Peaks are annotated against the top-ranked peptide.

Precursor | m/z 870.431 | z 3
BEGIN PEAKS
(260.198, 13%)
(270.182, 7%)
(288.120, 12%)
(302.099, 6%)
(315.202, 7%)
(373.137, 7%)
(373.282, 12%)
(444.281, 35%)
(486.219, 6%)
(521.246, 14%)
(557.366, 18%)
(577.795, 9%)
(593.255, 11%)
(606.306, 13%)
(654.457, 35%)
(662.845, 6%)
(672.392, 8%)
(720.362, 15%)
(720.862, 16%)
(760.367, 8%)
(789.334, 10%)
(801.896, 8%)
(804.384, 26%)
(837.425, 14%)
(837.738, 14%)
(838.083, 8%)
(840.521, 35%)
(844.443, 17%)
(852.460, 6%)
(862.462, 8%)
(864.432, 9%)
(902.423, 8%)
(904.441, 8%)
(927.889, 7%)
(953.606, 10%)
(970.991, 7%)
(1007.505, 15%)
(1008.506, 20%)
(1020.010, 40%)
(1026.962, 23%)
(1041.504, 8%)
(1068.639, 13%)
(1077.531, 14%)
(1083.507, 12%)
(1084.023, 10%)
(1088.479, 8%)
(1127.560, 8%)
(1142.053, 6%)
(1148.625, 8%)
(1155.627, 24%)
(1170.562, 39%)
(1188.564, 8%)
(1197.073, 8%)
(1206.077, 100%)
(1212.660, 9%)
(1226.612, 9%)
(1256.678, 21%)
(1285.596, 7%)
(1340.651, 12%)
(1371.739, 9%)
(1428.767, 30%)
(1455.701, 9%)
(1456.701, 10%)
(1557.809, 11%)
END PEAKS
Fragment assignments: 444.281 (y4), 557.366 (y5 +L), 672.392 (y6 +D), 844.443 (y8 +GD), 1007.505 (y9 +Y), 1170.562 (y10 +Y), 1285.596 (y11 +D), 1455.701 (y13 +GL), 1077.531 (y19++), 1142.053 (y20++ +E), 1206.077 (y22++ +AG), 804.384 (y22+++), 270.182 (b3 +VVA), 593.255 (b6 +GED(na)), 904.441 (b9 +PIT), 1041.504 (b10 +H), 577.795 (b11++ +L), 606.306 (b12++ +G), 662.845 (b13++ +L), 720.362 (b14++ +D), 801.896 (b15++ +Y), 1026.962 (b19++), 1083.507 (b20++ +L), 1188.564 (b22++ +PL), 1197.073 (y22-H2O++), 864.432 (precursor-H2O+++), 720.862 (b14++ iso1), 1456.701 (y13 iso1)
Best match: VVAGEDPITHLGLDYYGDDLPLSK plus a sodium ion in place of a proton (+21.982 Da), site not determined
Match confidence: 0.90
Taxon: Myxococcus xanthus
Neutral mass: 2608.271 Da

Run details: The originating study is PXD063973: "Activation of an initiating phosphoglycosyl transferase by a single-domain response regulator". The sample derives from Myxococcus xanthus DK 1622. Experimental condition: strain: DK1622 background; material: cells. The peptides result from digestion with trypsin. Mass spectrometer: Orbitrap Exploris 480. Fragmentation method: HCD.